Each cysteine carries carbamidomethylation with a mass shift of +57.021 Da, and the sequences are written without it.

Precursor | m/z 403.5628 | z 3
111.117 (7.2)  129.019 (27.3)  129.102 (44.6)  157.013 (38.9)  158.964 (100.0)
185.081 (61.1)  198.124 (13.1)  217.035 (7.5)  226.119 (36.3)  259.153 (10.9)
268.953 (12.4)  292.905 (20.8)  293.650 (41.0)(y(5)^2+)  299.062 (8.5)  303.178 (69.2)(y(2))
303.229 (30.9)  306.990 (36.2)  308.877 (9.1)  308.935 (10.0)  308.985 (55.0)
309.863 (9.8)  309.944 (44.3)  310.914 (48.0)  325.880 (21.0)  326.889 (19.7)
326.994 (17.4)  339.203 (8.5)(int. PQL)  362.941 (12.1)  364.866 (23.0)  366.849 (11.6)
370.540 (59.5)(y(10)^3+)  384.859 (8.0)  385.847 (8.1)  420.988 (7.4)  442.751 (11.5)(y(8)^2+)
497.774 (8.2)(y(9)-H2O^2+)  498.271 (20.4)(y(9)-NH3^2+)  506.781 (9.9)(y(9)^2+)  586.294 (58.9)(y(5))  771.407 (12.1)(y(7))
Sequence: VPQLGKPADQR
Conf.: 0.99
Modified residues: none
Theoretical neutral mass: 1207.6673 Da
Share of listed intensity explained: 28%
Backbone bonds with an ion: 6 of 10
Protein match: Large ribosomal subunit protein bL17 (rplQ, P73296)
Location: 7-17
Species: Synechocystis sp.
Precursor neutral mass: 1207.667 Da

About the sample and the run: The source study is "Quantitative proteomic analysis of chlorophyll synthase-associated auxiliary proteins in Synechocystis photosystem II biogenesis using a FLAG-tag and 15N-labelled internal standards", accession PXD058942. Sample organism: Synechocystis sp. PCC 6803. Thylakoid membranes solubilized with dodecyl-maltoside and glycol-diosgenin; anti-FLAG immunoaffinity purification of FLAG-ChlG; eluate spiked with 15N-labelled concatenated peptide standard; Lys-C/trypsin digestion; LC-MS/MS on Q Exactive HF. Experimental condition: strain: FLAG-ChlG/ΔchlG/ΔhliC; genotype: FLAG-tagged ChlG, chlG deletion, hliC knockout; material: thylakoid membranes; treatment: high light (300 µmol photons m-2 s-1); time: 2 h high light; medium: BG11; extract: anti-FLAG pulldown of FLAG-ChlG complexes. Enzyme used for proteolysis: trypsin. Spectra were acquired on Q Exactive HF.